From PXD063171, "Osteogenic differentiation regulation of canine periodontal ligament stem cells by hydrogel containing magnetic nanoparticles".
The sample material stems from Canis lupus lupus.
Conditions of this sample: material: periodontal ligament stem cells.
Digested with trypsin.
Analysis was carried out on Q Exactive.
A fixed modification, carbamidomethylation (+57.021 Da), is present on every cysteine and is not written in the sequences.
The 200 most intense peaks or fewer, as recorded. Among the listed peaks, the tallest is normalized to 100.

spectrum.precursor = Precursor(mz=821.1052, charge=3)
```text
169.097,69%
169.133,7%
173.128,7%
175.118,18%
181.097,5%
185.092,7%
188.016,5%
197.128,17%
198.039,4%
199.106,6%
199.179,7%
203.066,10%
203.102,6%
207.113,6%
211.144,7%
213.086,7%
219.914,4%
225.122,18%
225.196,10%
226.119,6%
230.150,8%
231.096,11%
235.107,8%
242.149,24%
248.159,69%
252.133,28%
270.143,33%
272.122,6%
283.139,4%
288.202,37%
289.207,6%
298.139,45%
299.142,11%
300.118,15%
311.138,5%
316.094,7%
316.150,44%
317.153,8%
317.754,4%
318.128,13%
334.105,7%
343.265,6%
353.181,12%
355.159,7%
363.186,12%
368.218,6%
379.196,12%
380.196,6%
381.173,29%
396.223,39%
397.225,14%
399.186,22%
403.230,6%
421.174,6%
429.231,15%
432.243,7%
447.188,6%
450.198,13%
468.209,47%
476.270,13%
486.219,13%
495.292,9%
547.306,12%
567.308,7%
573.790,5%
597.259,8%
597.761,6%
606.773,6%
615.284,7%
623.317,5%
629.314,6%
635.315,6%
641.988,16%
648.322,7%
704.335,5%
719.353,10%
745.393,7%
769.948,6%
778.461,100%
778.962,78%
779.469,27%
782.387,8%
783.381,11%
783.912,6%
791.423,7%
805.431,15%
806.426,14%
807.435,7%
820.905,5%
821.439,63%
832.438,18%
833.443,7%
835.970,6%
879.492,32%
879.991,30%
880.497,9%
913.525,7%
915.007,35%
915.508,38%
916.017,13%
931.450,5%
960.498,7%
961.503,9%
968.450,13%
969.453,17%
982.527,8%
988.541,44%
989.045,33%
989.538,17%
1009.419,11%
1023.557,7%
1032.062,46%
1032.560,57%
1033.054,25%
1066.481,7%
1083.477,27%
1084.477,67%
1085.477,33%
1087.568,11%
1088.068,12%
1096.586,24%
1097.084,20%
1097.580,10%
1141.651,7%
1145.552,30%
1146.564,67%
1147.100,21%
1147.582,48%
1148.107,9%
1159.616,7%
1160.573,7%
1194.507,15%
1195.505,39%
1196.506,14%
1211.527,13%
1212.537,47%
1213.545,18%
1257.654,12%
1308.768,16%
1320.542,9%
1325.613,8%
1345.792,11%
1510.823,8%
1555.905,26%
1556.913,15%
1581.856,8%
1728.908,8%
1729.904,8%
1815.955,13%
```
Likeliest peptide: [Delta:H(2)C(2)]-AATESFASDPILYRPVAVALDTK
Probability correct: 85%
Calculated mass: 2460.2900 Da
Backbone bonds with an ion: 14 of 22
Measured neutral mass: 2460.294 Da
Matched peaks: {"248.159": "y2 +TK", "363.186": "y3 +D", "476.270": "y4 +L", "547.306": "y5 +A", "913.525": "y9", "1345.792": "y12 +LYR", "1555.905": "y14 +PI", "778.461": "y14^2+", "835.970": "y15^2+ +D", "879.492": "y16^2+ +S", "915.007": "y17^2+ +A", "988.541": "y18^2+ +F", "1032.062": "y19^2+ +S", "1096.586": "y20^2+ +E", "1147.100": "y21^2+ +T", "169.097": "b2 +[Delta:H(2)C(2)]-AA", "270.143": "b3 +T", "399.186": "b4 +E", "486.219": "b5 +S", "230.150": "y2-H2O", "769.948": "y14-NH3^2+", "1023.557": "y19-NH3^2+", "1087.568": "y20-H2O^2+", "252.133": "b3-H2O", "381.173": "b4-H2O", "468.209": "b5-H2O", "242.149": "a3", "169.133": "int. PV-CO", "185.092": "int. DP-CO", "197.128": "int. PV", "203.066": "int. SD", "203.102": "int. TE-CO", "207.113": "int. SF-CO", "211.144": "int. PI", "213.086": "int. DP", "231.096": "int. TE", "235.107": "int. SF", "300.118": "int. SDP", "318.128": "int. TES", "778.962": "y14^2+ 13C", "779.469": "y14^2+ 13C2", "879.991": "y16^2+ 13C", "880.497": "y16^2+ 13C2", "915.508": "y17^2+ 13C", "916.017": "y17^2+ 13C2", "989.045": "y18^2+ 13C", "1032.560": "y19^2+ 13C", "1033.054": "y19^2+ 13C2", "1088.068": "y20-H2O^2+ 13C", "1097.084": "y20^2+ 13C", "1097.580": "y20^2+ 13C2", "1556.913": "y14 13C"}